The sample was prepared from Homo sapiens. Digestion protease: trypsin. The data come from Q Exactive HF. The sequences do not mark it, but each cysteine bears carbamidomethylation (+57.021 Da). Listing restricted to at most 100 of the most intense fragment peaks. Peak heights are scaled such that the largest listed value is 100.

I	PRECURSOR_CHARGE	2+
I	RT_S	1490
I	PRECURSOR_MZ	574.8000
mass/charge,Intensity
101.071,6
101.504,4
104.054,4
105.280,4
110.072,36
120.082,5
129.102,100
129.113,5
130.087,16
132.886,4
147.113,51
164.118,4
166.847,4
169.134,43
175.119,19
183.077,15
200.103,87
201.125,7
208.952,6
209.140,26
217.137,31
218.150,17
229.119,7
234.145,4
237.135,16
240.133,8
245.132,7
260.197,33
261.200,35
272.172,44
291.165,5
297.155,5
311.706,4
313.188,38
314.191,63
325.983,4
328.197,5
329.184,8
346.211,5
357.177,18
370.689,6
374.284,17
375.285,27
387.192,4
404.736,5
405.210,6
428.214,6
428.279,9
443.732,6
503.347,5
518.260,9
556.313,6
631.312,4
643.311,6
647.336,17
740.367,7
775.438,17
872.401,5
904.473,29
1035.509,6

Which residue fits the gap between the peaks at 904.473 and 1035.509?
gap=131.036; residue=methionine (M); residue mass=131.040

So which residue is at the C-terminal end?
The residue is lysine (K).

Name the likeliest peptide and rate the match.
LMEKEINGSK, 0.90

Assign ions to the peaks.
147.113 (y1), 234.145 (y2), 291.165 (y3), 405.210 (y4), 647.336 (y6), 775.438 (y7), 904.473 (y8), 1035.509 (y9), 518.260 (y9++), 245.132 (b2), 631.312 (b5), 129.102 (y1-H2O), 130.087 (y1-NH3), 443.732 (y8-H2O++), 217.137 (a2), 357.177 (EIN internal), 104.054 (immonium M)

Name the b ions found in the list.
b2 and b5.

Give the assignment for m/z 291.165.
m/z 291.165 represents y3, namely the last 3 residues (GSK), charge 1+.

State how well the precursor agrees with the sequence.
Error in ppm: -4.6 (calculated m/z 574.8026).

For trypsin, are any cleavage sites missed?
Missed sites: 1, after K4.